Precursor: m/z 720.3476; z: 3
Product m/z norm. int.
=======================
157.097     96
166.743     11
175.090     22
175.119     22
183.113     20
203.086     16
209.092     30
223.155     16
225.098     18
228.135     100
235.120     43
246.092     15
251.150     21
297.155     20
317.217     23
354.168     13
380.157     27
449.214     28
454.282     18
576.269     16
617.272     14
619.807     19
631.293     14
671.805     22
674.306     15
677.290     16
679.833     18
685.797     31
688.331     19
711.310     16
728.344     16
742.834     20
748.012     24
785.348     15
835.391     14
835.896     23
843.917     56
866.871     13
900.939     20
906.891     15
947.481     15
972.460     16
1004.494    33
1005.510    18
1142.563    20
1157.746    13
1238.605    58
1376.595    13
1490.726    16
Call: GVAMNPVDHPHGGGE(me)GRTSGGR
Confidence: 0.20
Alternative assignments: GVAMNPVDHPHGGGEGR(me)TSGGR 0.15; none of these 0.65
The doubt is over which residue is modified.
Observed mass: 2158.021 Da
Peak annotations (best match):
157.097 → b2
175.119 → y1
228.135 → b3
449.214 → internal PVDH
619.807 → y13²⁺
679.833 → y14-NH3²⁺
688.331 → y14²⁺
835.391 → y17-NH3²⁺
835.896 → y17-NH3²⁺ M+1
843.917 → y17²⁺
900.939 → y18²⁺
947.481 → y10
1004.494 → y11
1238.605 → y13

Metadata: Proteins were subjected to digestion with trypsin. The instrument was Q Exactive HF, and the fragmentation method was HCD.